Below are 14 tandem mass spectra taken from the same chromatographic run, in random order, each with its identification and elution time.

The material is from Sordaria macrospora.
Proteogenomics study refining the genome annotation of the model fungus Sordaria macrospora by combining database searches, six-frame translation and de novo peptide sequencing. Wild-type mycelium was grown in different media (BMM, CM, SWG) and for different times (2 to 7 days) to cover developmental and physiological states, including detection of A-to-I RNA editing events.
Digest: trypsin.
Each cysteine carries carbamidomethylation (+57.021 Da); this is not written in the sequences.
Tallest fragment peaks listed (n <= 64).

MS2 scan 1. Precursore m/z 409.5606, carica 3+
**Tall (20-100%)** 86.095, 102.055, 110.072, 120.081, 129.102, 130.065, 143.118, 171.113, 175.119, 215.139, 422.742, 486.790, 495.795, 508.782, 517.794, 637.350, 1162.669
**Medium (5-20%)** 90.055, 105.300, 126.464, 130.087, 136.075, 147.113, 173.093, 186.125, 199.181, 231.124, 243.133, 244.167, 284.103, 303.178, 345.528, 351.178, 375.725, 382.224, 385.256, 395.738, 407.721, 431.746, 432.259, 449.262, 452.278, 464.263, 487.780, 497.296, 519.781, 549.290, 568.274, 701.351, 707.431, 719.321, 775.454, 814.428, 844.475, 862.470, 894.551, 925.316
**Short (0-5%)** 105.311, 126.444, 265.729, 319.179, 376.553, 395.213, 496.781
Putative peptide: GIELLGM(+15.99)GHKR
Assignment confidence: very strong
What each peak is: 86.095 imm. L/I, 102.055 imm. E, 110.072 imm. H, 143.118 a2, 171.113 b2, 175.119 y1, 319.179 y6-CH4SO(2+), 351.178 y6(2+), 375.725 y7-CH4SO(2+), 407.721 y7(2+), 464.263 y8(2+), 497.296 y4, 519.781 y9-H2O(2+), 637.350 y6-CH4SO, 701.351 y6, 814.428 y7
Recorded at 15.6 min

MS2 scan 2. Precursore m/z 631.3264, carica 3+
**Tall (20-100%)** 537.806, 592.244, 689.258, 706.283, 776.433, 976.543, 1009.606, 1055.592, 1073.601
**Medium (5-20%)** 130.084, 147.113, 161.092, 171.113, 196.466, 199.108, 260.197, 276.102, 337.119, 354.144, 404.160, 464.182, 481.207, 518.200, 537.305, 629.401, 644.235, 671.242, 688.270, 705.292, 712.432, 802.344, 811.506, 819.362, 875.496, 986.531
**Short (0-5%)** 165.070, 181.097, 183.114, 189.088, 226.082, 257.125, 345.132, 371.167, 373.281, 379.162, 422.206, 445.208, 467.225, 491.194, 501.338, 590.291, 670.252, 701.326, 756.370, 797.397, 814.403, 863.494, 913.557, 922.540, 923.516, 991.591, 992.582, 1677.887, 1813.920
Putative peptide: TSM(+15.99)QQNIPTVM(+15.99)QQLLK
Assignment confidence: very strong
What each peak is: 130.084 y1-NH3, 147.113 y1, 161.092 a2, 171.113 int(PT-CO), 181.097 int(PT-H2O), 189.088 b2, 199.108 int(PT), 257.125 int(QQ), 260.197 y2, 276.102 int(M(+15.99)Q), 371.167 int(QQN), 373.281 y3, 404.160 int(M(+15.99)QQ), 445.208 int(PTVM(+15.99)), 464.182 b4, 491.194 int(SM(+15.99)QQ), 501.338 y4, 518.200 int(M(+15.99)QQN), 537.305 y9(2+), 592.244 b5, 629.401 y5, 688.270 b6-H2O, 689.258 b6-NH3, 701.326 int(PTVM(+15.99)QQ), 706.283 b6, 712.432 y6-CH4SO, 776.433 y6, 802.344 b7-NH3, 811.506 y7-CH4SO, 819.362 b7, 875.496 y7, 976.543 y8, 1009.606 y9-CH4SO, 1055.592 y9-H2O, 1073.601 y9
Recorded at 48.3 min

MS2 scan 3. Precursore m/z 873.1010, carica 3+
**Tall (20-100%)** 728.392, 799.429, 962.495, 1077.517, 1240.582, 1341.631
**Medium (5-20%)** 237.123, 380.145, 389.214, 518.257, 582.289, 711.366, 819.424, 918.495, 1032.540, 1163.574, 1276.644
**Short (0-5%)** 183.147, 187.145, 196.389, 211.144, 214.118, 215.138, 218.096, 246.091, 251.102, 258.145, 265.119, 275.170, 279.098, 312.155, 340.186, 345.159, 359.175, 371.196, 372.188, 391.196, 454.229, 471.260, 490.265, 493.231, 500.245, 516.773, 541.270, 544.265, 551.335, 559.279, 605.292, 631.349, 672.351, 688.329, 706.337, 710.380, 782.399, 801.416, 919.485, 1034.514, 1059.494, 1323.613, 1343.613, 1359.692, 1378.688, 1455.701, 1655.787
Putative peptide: FKDVDTLVNMLTYDYAPIENQK
Assignment confidence: very strong
What each peak is: 183.147 int(PI-CO), 187.145 int(TL-CO), 211.144 int(PI), 214.118 int(VN), 215.138 int(TL), 218.096 int(NM-CO), 237.123 b4-NH3(2+), 246.091 int(NM), 251.102 int(YD-CO), 258.145 y2-NH3, 265.119 int(TY), 275.170 y2, 279.098 int(YD), 340.186 int(PIE), 345.159 b6-NH3(2+), 359.175 int(NML), 372.188 y3-NH3, 380.145 int(TYD), 389.214 y3, 391.196 b3, 454.229 int(PIEN), 490.265 b4, 493.231 int(LTYD), 500.245 y4-H2O, 516.773 b9(2+), 518.257 y4, 582.289 b10(2+), 605.292 b5, 688.329 b6-H2O, 706.337 b6, 710.380 y6-H2O, 711.366 y6-NH3, 728.392 y6, 782.399 y7-NH3, 799.429 y7, 801.416 b7-H2O, 819.424 b7, 918.495 b8, 962.495 y8, 1032.540 b9, 1077.517 y9, 1163.574 b10, 1240.582 y10, 1323.613 y11-H2O, 1341.631 y11, 1359.692 b12-H2O, 1655.787 b14
Recorded at 86.4 min

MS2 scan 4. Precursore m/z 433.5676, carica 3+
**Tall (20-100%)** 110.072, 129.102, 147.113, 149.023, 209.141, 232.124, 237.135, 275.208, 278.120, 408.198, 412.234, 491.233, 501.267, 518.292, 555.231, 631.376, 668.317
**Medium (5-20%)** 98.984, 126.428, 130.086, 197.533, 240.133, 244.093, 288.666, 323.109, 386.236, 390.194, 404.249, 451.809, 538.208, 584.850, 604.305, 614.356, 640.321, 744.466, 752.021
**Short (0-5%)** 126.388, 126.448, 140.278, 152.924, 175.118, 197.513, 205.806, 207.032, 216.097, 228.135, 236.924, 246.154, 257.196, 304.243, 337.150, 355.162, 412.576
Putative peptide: HVNGM(+15.99)LLNEKK
Assignment confidence: very strong
What each peak is: 110.072 imm. H, 129.102 y1-H2O, 130.086 y1-NH3, 147.113 y1, 209.141 a2, 216.097 int(NE-CO), 228.135 int(LN), 237.135 b2, 244.093 int(NE), 257.196 y2-H2O, 275.208 y2, 278.120 b5(2+), 386.236 y3-H2O, 404.249 y3, 408.198 b4, 412.234 parent-CH4SO(3+), 491.233 b5-CH4SO, 501.267 y4-NH3, 518.292 y4, 538.208 b5-NH3, 555.231 b5, 614.356 y5-NH3, 631.376 y5, 640.321 a6, 668.317 b6, 744.466 y6
Recorded at 6.1 min

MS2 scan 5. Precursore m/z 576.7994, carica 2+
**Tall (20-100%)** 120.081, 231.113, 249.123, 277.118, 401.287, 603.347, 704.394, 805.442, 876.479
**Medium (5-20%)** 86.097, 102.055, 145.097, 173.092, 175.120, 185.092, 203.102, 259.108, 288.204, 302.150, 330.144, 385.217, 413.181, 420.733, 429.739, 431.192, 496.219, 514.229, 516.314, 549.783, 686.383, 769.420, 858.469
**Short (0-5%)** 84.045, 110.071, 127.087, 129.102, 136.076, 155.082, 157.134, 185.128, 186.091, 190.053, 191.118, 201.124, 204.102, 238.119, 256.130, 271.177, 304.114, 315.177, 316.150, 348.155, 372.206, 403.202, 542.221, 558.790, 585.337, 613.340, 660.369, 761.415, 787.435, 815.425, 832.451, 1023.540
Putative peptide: EFATTSDILR
Assignment confidence: very strong
What each peak is: 84.045 imm. E-H2O, 86.097 imm. L/I, 102.055 a1, 120.081 imm. F, 145.097 int(AT-CO), 155.082 int(AT-H2O), 173.092 int(AT), 175.120 y1, 185.092 int(TT-H2O), 203.102 int(TT), 249.123 a2, 259.108 b2-H2O, 271.177 y2-NH3, 277.118 b2, 288.204 y2, 304.114 int(TSD), 316.150 int(SDI), 330.144 b3-H2O, 348.155 b3, 401.287 y3, 429.739 y8-H2O(2+), 431.192 b4-H2O, 516.314 y4, 585.337 y5-H2O, 603.347 y5, 686.383 y6-H2O, 704.394 y6, 787.435 y7-H2O, 805.442 y7, 858.469 y8-H2O, 876.479 y8, 1023.540 y9
Recorded at 44.5 min

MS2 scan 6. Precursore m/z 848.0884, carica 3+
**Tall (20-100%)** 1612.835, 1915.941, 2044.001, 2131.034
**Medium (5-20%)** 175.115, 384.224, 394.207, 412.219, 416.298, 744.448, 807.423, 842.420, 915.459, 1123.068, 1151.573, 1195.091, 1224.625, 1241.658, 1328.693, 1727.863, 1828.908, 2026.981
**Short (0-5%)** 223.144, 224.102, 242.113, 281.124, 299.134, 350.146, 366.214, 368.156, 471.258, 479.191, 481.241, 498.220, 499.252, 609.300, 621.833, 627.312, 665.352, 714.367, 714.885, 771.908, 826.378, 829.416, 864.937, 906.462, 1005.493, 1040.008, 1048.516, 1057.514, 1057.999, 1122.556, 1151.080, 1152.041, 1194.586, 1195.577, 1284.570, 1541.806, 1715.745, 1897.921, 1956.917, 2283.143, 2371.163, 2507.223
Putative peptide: GPSGLSQSTDANVSPPSTDRGDLKR
Assignment confidence: very strong
What each peak is: 224.102 b3-H2O, 242.113 b3, 281.124 b4-H2O, 299.134 b4, 384.224 a5, 394.207 b5-H2O, 412.219 b5, 416.298 y3, 471.258 a6, 481.241 b6-H2O, 498.220 int(PPSTD), 499.252 b6, 609.300 b7-H2O, 627.312 b7, 744.448 y6, 842.420 parent-NH3(3+), 1057.514 y20-NH3(2+), 1122.556 y21(2+), 1151.080 y22(2+), 1194.586 y23(2+), 1224.625 y11-NH3, 1241.658 y11, 1284.570 b14-NH3, 1328.693 y12, 1541.806 y14, 1612.835 y15, 1727.863 y16, 1828.908 y17, 1897.921 y18-H2O, 1915.941 y18, 2026.981 y19-NH3, 2044.001 y19, 2131.034 y20, 2283.143 y22-H2O, 2371.163 y23-NH3
Recorded at 25.9 min

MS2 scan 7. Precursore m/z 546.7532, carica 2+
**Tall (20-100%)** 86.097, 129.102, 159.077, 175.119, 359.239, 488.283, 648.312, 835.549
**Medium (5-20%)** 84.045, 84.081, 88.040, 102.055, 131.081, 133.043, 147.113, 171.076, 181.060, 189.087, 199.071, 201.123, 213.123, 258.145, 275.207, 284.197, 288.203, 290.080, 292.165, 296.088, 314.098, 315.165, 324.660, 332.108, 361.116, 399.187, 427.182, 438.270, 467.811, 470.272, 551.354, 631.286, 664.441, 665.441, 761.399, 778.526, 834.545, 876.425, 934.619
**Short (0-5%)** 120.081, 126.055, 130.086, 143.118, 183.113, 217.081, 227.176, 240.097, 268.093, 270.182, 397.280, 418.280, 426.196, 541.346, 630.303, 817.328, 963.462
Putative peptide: ESDLCEALR
Assignment confidence: very strong
What each peak is: 84.045 imm. E-H2O, 86.097 imm. L/I, 88.040 imm. D, 102.055 a1, 133.043 imm. C(cam), 175.119 y1, 189.087 a2, 199.071 b2-H2O, 217.081 b2, 288.203 y2, 290.080 int(CE), 314.098 b3-H2O, 324.660 y5(2+), 332.108 b3, 359.239 y3, 361.116 int(CEA), 427.182 b4-H2O, 470.272 y4-H2O, 488.283 y4, 630.303 y5-H2O, 631.286 y5-NH3, 648.312 y5, 761.399 y6, 876.425 y7, 963.462 y8
Probably mixed in: SAVGIIIYKK (2+), giving 147.113 y1, 159.077 b2, 258.145 b3, 275.207 y2, 315.165 b4, 438.270 y3, 551.354 y4, 664.441 y5, 834.545 y7
Recorded at 30.4 min

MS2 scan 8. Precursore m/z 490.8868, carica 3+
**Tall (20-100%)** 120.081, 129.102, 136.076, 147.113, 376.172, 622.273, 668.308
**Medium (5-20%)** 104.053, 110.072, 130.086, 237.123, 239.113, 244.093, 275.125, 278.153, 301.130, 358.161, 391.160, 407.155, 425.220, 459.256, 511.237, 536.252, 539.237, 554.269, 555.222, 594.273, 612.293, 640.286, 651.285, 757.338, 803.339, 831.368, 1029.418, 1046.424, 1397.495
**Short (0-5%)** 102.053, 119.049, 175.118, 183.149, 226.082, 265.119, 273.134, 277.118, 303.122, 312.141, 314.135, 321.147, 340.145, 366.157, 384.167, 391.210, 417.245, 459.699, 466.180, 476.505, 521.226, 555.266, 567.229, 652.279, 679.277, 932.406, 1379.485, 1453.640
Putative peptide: THHYTYNEFMK
Assignment confidence: very strong
What each peak is: 104.053 imm. M, 110.072 imm. H, 120.081 imm. F, 129.102 y1-H2O, 130.086 y1-NH3, 136.076 imm. Y, 147.113 y1, 226.082 int(NE-H2O), 237.123 int(YT-CO), 239.113 b2, 244.093 int(NE), 265.119 int(YT), 273.134 int(HY-CO), 275.125 int(HH), 277.118 int(EF), 278.153 y2, 301.130 int(HY), 358.161 b3-H2O, 376.172 b3, 391.160 int(NEF), 407.155 int(YNE), 425.220 y3, 511.237 a4, 521.226 b4-H2O, 536.252 y4-H2O, 539.237 b4, 554.269 y4, 622.273 b5-H2O, 640.286 b5, 651.285 y5-NH3, 668.308 y5, 803.339 b6, 831.368 y6, 932.406 y7, 1029.418 b8-NH3, 1046.424 b8
Recorded at 18.7 min

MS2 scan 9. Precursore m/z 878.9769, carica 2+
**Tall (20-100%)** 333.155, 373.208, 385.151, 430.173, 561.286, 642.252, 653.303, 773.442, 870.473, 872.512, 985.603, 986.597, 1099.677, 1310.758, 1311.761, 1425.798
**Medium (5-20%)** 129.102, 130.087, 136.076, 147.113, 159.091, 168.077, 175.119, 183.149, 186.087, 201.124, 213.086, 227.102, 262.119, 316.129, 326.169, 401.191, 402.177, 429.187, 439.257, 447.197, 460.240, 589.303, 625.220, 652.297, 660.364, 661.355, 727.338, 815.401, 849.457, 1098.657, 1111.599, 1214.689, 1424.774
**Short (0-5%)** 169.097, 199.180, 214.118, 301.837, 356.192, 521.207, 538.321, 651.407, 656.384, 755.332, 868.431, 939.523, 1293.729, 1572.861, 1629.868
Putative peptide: QGFNPDILVLVTSPEK
Assignment confidence: very strong
What each peak is: 129.102 y1-H2O, 130.087 y1-NH3, 147.113 y1, 168.077 b2-H2O, 186.087 b2, 201.124 int(VT), 213.086 int(PD), 227.102 int(PE), 262.119 int(FN), 316.129 b3-NH3, 326.169 int(PDI), 333.155 b3, 373.208 y3, 429.187 b4-H2O, 430.173 b4-NH3, 439.257 int(PDIL), 447.197 b4, 460.240 y4, 538.321 int(PDILV), 561.286 y5, 642.252 b6-NH3, 651.407 int(PDILVL), 660.364 y6, 755.332 b7-NH3, 773.442 y7, 868.431 b8-NH3, 870.473 parent-NH3(2+), 872.512 y8, 985.603 y9, 1098.657 y10, 1293.729 y12-NH3, 1310.758 y12, 1311.761 y12 13C, 1424.774 y13
Recorded at 86.5 min

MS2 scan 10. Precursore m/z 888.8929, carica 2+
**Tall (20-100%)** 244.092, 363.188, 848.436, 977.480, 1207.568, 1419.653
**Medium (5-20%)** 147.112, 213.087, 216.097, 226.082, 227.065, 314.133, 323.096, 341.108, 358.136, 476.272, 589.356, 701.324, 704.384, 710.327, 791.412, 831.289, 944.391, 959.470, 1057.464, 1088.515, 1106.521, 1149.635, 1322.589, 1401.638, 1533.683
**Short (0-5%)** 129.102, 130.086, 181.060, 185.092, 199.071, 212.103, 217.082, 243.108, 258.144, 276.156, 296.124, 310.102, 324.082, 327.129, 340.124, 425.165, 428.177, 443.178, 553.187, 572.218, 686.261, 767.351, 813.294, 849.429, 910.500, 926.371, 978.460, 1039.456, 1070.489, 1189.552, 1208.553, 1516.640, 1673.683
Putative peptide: NENPDTEEGSDLISEK
Assignment confidence: very strong
What each peak is: 129.102 y1-H2O, 130.086 y1-NH3, 147.112 y1, 185.092 int(PD-CO), 199.071 int(DT-H2O), 212.103 int(NP), 213.087 int(PD), 216.097 a2, 217.082 int(DT), 226.082 b2-H2O, 227.065 b2-NH3, 244.092 b2, 258.144 y2-H2O, 276.156 y2, 296.124 int(PDT-H2O), 314.133 int(PDT), 327.129 int(NPD), 340.124 b3-H2O, 341.108 b3-NH3, 358.136 b3, 363.188 y3, 428.177 int(NPDT), 443.178 int(PDTE), 476.272 y4, 553.187 b5-NH3, 572.218 int(PDTEE), 589.356 y5, 701.324 y13-H2O(2+), 704.384 y6, 710.327 y13(2+), 767.351 y14(2+), 791.412 y7, 848.436 y8, 959.470 y9-H2O, 977.480 y9, 1088.515 y10-H2O, 1106.521 y10, 1189.552 y11-H2O, 1207.568 y11, 1322.589 y12, 1401.638 y13-H2O, 1419.653 y13, 1533.683 y14
Recorded at 31.7 min

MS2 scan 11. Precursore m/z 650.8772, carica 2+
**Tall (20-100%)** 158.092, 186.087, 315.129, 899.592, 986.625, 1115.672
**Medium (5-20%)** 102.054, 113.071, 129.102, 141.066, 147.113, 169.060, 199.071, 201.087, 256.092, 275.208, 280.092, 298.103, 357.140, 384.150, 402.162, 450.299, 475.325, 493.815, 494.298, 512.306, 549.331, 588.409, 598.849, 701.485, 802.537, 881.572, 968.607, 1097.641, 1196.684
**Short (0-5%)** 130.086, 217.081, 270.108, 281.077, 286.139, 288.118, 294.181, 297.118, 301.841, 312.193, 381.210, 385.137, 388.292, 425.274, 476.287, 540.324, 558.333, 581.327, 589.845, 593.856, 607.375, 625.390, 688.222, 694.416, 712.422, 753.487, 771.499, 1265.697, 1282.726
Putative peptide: NAESPTLLSLKK
Assignment confidence: very strong
What each peak is: 102.054 imm. E, 129.102 y1-H2O, 130.086 y1-NH3, 147.113 y1, 158.092 a2, 169.060 b2-NH3, 186.087 b2, 199.071 int(ES-H2O), 201.087 int(AE), 217.081 int(ES), 270.108 int(AES-H2O), 275.208 y2, 286.139 int(SPT), 288.118 int(AES), 294.181 int(PTL-H2O), 297.118 b3-H2O, 298.103 b3-NH3, 312.193 int(PTL), 315.129 b3, 384.150 b4-H2O, 385.137 b4-NH3, 388.292 y3, 402.162 b4, 425.274 int(PTLL), 450.299 y8(2+), 475.325 y4, 493.815 y9(2+), 512.306 int(PTLLS), 549.331 y10-H2O(2+), 558.333 y10(2+), 588.409 y5, 593.856 y11(2+), 625.390 int(PTLLSL), 701.485 y6, 802.537 y7, 899.592 y8, 968.607 y9-H2O, 986.625 y9, 1115.672 y10
Recorded at 30.2 min

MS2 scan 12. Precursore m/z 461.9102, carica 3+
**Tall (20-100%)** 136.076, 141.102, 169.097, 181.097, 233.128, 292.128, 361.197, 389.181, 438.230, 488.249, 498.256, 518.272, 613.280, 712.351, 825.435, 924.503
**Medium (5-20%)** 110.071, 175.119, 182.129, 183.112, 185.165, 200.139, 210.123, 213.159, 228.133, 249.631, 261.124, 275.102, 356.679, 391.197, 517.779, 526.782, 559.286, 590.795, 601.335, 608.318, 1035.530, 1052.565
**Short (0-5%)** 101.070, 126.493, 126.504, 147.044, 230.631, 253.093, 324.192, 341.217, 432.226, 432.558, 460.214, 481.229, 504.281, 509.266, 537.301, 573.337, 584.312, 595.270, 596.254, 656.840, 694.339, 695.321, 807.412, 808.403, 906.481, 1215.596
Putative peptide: APYQVLVDHWR
Assignment confidence: very strong
What each peak is: 101.070 imm. Q, 110.071 imm. H, 136.076 imm. Y, 141.102 a2, 169.097 b2, 175.119 y1, 185.165 int(VL-CO), 200.139 int(QV-CO), 213.159 int(VL), 228.133 int(QV), 233.128 int(PY-CO), 249.631 y3(2+), 253.093 int(DH), 261.124 int(PY), 292.128 int(YQ), 341.217 int(QVL), 356.679 y5(2+), 361.197 y2, 389.181 int(PYQ), 391.197 int(YQV), 432.226 a4, 438.230 y10(3+), 460.214 b4, 481.229 y3-NH3, 488.249 int(PYQV), 498.256 y3, 504.281 int(YQVL), 517.779 y8-H2O(2+), 518.272 y8-NH3(2+), 526.782 y8(2+), 559.286 b5, 595.270 y4-H2O, 596.254 y4-NH3, 601.335 int(PYQVL), 608.318 y9(2+), 613.280 y4, 656.840 y10(2+), 694.339 y5-H2O, 695.321 y5-NH3, 712.351 y5, 808.403 y6-NH3, 825.435 y6, 924.503 y7, 1035.530 y8-NH3, 1052.565 y8
Recorded at 48.1 min

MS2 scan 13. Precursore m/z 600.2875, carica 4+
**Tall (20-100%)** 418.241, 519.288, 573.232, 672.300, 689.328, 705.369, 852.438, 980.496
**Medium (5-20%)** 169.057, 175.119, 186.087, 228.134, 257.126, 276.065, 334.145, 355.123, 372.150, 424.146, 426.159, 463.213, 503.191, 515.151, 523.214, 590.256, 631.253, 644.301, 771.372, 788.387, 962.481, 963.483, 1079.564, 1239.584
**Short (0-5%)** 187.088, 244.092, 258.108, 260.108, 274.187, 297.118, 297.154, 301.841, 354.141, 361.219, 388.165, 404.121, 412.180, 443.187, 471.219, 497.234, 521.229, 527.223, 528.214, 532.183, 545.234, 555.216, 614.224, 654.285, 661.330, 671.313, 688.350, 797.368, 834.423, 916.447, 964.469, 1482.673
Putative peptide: ANAGEFVVQGADCVQFWTGSVR
Assignment confidence: very strong
What each peak is: 175.119 y1, 186.087 b2, 228.134 int(VQ), 244.092 int(GAD), 257.126 b3, 258.108 int(AGE), 260.108 int(CV), 274.187 y2, 276.065 int(DC), 297.118 b4-NH3, 361.219 y3, 372.150 int(NAGE), 388.165 int(CVQ), 404.121 int(GADC), 418.241 y4, 426.159 b5-NH3, 443.187 b5, 503.191 int(DCVQ), 519.288 y5, 573.232 b6-NH3, 590.256 b6, 661.330 a7, 671.313 b7-H2O, 672.300 b7-NH3, 689.328 b7, 705.369 y6, 771.372 b8-NH3, 788.387 b8, 834.423 y7-H2O, 852.438 y7, 916.447 b9, 962.481 y8-H2O, 980.496 y8, 1079.564 y9, 1239.584 y10, 1482.673 y13
Recorded at 80.0 min

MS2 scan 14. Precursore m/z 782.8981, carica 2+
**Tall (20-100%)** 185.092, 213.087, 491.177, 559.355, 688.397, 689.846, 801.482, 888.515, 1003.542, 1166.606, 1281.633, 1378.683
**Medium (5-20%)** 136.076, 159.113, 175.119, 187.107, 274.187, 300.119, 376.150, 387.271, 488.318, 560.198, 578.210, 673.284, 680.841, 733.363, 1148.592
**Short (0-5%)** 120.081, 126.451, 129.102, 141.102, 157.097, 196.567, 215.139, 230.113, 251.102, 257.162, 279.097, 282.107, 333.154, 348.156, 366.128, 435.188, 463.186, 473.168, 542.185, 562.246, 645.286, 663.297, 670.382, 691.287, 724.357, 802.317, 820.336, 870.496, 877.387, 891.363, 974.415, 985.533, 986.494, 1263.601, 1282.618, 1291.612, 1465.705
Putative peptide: VSPDYDSIEATLVR
Assignment confidence: very strong
What each peak is: 136.076 imm. Y, 157.097 int(SP-CO), 159.113 a2, 175.119 y1, 185.092 int(SP), 187.107 b2, 213.087 int(PD), 215.139 int(TL), 251.102 int(DY-CO), 257.162 y2-NH3, 274.187 y2, 279.097 int(DY), 282.107 int(SPD-H2O), 300.119 int(SPD), 366.128 int(YDS), 376.150 int(PDY), 387.271 y3, 488.318 y4, 491.177 int(PDYD), 559.355 y5, 562.246 b5, 578.210 int(PDYDS), 670.382 y6-H2O, 680.841 y12-H2O(2+), 688.397 y6, 689.846 y12(2+), 691.287 int(PDYDSI), 724.357 y13-H2O(2+), 733.363 y13(2+), 801.482 y7, 870.496 y8-H2O, 877.387 b8, 888.515 y8, 985.533 y9-H2O, 1003.542 y9, 1148.592 y10-H2O, 1166.606 y10, 1263.601 a12, 1281.633 y11, 1291.612 b12, 1378.683 y12, 1465.705 y13
Recorded at 61.6 min